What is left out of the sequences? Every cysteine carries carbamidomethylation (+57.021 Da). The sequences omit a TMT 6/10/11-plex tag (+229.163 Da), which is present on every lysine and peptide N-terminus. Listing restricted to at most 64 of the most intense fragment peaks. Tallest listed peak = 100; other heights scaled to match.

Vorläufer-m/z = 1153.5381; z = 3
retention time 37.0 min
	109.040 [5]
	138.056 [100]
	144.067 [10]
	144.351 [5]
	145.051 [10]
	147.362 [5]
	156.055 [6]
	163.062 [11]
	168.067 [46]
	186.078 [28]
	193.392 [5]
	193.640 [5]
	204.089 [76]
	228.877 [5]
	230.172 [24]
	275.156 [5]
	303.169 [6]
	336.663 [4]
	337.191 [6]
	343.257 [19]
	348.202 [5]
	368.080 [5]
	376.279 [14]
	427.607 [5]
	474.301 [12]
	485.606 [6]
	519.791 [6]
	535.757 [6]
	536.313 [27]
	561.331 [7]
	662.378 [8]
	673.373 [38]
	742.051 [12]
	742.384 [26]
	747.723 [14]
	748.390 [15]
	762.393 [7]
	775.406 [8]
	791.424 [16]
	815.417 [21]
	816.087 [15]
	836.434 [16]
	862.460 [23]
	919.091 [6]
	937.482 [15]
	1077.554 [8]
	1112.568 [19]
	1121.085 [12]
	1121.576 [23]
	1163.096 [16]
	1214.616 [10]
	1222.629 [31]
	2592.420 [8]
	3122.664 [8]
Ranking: {"LMSTEASQNITYHCK, glycosylated (about 1216 Da of glycan, composition uncertain), taking the precursor as the M+1 isotope peak": 0.90}
Neutral mass: 3457.592 Da
Identified fragments:
* 138.056 = HexNAc fragment oxonium
* 144.067 = HexNAc fragment oxonium
* 168.067 = HexNAc-2H2O oxonium
* 186.078 = HexNAc-H2O oxonium
* 204.089 = HexNAc oxonium
* 230.172 = whole tag
* 337.191 = y3^2
* 343.257 = b1
* 376.279 = y1
* 474.301 = b2
* 536.313 = y2
* 561.331 = b3
* 662.378 = b4
* 673.373 = y3
* 747.723 = Y0^3
* 791.424 = b5
* 815.417 = Y1^3
* 836.434 = y4
* 862.460 = b6
* 937.482 = y5
* 1077.554 = b8
* 1121.085 = Y0^2
* 1222.629 = Y1^2

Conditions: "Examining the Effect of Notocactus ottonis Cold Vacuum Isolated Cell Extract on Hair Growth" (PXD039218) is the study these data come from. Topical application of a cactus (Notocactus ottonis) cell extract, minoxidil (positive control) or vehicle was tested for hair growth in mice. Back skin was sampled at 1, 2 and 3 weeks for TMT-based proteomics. Experimental condition: organism: Mus musculus; material: skin; treatment: vehicle (propylene glycol, ethanol, water); time: 1 week; fraction: 4. Enzymatic digestion was performed using trypsin. The fragmentation method was HCD, and the measurements were made on Q Exactive.